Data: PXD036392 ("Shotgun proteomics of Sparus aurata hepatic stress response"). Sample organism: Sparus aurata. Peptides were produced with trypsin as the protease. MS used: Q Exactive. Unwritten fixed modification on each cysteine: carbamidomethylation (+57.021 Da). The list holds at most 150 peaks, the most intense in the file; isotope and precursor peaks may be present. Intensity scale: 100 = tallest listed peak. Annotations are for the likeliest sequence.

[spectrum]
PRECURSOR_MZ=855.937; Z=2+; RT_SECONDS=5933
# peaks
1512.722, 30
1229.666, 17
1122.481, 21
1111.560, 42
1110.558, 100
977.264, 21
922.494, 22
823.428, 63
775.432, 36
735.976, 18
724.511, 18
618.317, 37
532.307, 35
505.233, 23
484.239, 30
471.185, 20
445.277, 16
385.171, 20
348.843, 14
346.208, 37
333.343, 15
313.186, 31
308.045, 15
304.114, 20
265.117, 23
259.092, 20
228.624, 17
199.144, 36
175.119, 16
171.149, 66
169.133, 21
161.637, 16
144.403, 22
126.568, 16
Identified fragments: 346.208 (y4) | 445.277 (y5) | 532.307 (y6) | 823.428 (y8) | 922.494 (y9) | 1110.558 (y11) | 1512.722 (y15) | 199.144 (b2) | 484.239 (b5-H2O) | 171.149 (a2) | 304.114 (int SDT) | 1111.560 (y11 M+1)
Peptide candidates:
1) VVSDTVGMVYQSVAGAK (prob. 90%)
Elemental formula: C74H123N19O25S
Calculated monoisotopic mass: 1709.8658 Da
Share of listed intensity explained: 52%
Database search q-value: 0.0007
Species: Sparus aurata
Measured neutral mass: 1709.859 Da
Residues the ladder does not order: S3-V6, G7-M8, Y10-Q11, A14-K17